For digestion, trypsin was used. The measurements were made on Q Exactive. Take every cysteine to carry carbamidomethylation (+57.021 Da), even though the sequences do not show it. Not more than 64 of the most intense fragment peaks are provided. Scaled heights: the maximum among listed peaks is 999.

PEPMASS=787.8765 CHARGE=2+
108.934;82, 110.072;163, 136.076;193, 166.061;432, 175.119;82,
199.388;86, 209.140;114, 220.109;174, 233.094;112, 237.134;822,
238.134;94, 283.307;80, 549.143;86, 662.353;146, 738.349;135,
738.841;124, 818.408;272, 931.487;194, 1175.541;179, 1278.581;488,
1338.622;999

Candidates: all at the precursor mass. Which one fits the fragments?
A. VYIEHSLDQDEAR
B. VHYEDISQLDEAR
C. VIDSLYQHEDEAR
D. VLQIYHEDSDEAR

Choice B, VHYEDISQLDEAR.

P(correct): 99%
Identified fragments:
175.119  y1
818.408  y7
931.487  y8
1175.541  y10
1338.622  y11
738.349  y12++
237.134  b2
209.140  a2
110.072  imm(H)
136.076  imm(Y)